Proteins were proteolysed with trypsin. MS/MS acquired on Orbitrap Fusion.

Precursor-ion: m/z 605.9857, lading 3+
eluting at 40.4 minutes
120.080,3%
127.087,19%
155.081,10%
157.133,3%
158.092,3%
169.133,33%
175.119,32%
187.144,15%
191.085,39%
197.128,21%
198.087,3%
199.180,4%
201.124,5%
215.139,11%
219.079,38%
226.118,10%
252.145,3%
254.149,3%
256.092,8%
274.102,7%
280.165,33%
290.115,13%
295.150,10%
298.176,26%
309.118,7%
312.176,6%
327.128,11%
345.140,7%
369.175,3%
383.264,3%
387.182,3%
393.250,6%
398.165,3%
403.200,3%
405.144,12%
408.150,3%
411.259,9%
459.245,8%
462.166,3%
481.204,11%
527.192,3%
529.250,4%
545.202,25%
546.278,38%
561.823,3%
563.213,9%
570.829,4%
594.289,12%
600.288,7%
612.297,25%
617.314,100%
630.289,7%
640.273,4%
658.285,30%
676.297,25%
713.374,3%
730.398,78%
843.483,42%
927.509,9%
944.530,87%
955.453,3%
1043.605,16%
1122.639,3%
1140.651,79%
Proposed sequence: M(+15.99)AADGTIPVTLIASFHR (99%)
Modified residues: oxidation on M1 | Elemental formula: C80H130N22O24S | Residues whose order the peaks leave open: M1-A2
Peak identities: [(120.08, "imm. F"), (155.08, "b2-64"), (158.09, "y1-17"), (169.13, "int PV-28"), (175.12, "y1"), (187.14, "int TI-28"), (191.09, "a2"), (197.13, "int PV"), (201.12, "int VT"), (215.14, "int TI"), (219.08, "b2"), (226.12, "b3-64"), (256.09, "int DGT-18"), (274.10, "int DGT"), (280.17, "int PVT-18"), (290.12, "b3"), (295.15, "y2-17"), (298.18, "int PVT"), (312.18, "y2"), (345.14, "int ADGT"), (398.17, "b5-64"), (405.14, "b4"), (411.26, "int TIPV"), (459.25, "y3"), (462.17, "b5"), (529.25, "y4-17"), (545.20, "b6-18"), (546.28, "y4"), (561.82, "y10-18^2"), (563.21, "b6"), (570.83, "y10^2"), (600.29, "y5-17"), (612.30, "b7-64"), (617.31, "y5"), (658.29, "b7-18"), (676.30, "b7"), (713.37, "y6-17"), (730.40, "y6"), (843.48, "y7"), (927.51, "y8-17"), (944.53, "y8"), (955.45, "b10-18"), (1043.61, "y9"), (1122.64, "y10-18"), (1140.65, "y10")]